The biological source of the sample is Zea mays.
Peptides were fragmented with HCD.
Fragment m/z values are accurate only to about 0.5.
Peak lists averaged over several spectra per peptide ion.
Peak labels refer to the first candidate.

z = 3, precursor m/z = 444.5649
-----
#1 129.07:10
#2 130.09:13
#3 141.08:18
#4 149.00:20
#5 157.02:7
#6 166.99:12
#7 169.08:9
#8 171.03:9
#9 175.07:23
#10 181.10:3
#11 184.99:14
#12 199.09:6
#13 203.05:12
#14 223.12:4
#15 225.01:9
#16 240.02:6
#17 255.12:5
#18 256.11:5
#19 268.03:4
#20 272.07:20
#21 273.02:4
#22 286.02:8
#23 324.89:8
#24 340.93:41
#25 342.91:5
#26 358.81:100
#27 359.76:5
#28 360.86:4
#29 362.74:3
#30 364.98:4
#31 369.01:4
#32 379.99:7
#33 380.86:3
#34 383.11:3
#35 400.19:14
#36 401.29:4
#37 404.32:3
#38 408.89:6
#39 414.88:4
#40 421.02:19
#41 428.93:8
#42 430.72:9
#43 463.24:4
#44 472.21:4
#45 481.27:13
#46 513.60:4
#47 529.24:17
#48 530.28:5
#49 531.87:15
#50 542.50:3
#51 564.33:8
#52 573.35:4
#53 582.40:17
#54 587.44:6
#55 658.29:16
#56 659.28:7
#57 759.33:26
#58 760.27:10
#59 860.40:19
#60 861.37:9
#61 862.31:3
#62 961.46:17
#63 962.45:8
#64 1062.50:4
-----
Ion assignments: 141.08 -> a2 | 157.02 -> y1-H2O | 169.08 -> b2 | 175.07 -> y1 | 255.12 -> y2-NH3 | 272.07 -> y2 | 400.19 -> y3 | 401.29 -> y3 13C | 421.02 -> y11(3+) | 430.72 -> y7(2+) | 472.21 -> b5 | 481.27 -> y8(2+) | 529.24 -> y4 | 530.28 -> y4 13C | 531.87 -> y9(2+) | 582.40 -> y10(2+) | 658.29 -> y5 | 659.28 -> y5 13C | 759.33 -> y6 | 760.27 -> y6 13C | 860.40 -> y7 | 861.37 -> y7 13C | 961.46 -> y8 | 962.45 -> y8 13C | 1062.50 -> y9
Hits: {"APTTTTTEEKPR": "99%"}
Theoretical neutral mass: 1330.6729 Da | Share of listed intensity explained: 45%